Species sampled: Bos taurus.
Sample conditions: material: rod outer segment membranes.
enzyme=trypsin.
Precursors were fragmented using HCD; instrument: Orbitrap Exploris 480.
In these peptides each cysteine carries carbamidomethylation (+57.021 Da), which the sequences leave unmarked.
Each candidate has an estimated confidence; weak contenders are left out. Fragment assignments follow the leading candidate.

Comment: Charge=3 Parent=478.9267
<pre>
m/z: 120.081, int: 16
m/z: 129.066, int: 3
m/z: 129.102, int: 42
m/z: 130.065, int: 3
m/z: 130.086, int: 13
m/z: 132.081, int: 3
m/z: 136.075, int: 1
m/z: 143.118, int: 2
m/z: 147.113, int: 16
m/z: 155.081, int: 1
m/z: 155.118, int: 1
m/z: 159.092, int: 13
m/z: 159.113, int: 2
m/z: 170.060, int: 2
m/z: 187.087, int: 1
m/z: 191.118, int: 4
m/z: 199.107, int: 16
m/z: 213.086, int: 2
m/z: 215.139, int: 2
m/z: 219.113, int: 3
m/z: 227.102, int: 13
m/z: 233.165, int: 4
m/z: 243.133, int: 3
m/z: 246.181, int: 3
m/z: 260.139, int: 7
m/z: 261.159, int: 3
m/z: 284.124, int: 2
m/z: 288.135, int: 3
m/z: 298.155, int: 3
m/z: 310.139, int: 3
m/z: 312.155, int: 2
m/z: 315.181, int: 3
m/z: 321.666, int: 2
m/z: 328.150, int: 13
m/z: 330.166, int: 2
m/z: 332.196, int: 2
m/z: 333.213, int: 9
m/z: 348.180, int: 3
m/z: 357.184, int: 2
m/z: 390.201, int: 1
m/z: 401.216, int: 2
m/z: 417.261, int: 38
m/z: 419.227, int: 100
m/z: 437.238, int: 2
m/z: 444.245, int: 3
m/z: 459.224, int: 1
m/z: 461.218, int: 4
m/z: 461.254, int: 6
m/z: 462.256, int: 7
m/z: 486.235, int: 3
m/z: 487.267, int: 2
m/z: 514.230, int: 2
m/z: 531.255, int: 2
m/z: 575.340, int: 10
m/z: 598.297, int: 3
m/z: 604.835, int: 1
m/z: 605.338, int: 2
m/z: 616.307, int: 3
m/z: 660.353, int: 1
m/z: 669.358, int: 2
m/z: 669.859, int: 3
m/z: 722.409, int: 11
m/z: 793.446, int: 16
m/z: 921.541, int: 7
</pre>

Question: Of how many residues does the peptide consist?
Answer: The peptide is 12 residues long.

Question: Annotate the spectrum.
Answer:
  120.081 imm. F
  129.102 y1-H2O
  130.086 y1-NH3
  147.113 y1
  159.092 imm. W
  191.118 int(AF-CO)
  199.107 a2
  215.139 int(LE-CO)
  219.113 int(AF)
  227.102 b2
  233.165 int(FL-CO)
  243.133 int(LE)
  246.181 y2
  260.139 int(TW-CO)
  261.159 int(FL)
  288.135 int(TW)
  310.139 b3-H2O
  312.155 int(LES-H2O)
  315.181 int(WK)
  321.666 b5²⁺
  328.150 b3
  330.166 int(LES)
  332.196 int(AFL)
  333.213 y3
  348.180 b6-H2O²⁺
  357.184 b6²⁺
  390.201 int(FLE)
  444.245 y4-H2O
  462.256 y4
  486.235 a4
  487.267 int(TWKA)
  514.230 b4
  575.340 y5
  604.835 y10²⁺
  605.338 y10²⁺ iso1
  660.353 y11-H2O²⁺
  669.358 y11²⁺
  669.859 y11²⁺ iso1
  722.409 y6
  793.446 y7
  921.541 y8

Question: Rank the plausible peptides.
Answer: PETWKAFLESVK - confident

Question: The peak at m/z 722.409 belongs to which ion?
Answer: The peak at m/z 722.409 comes from y6, that is, the last 6 residues (FLESVK), charge 1+.

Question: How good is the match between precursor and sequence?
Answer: The error is +2.0 ppm relative to the theoretical m/z of 478.9258.

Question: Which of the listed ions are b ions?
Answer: b2, b3, b4, b5 and b6.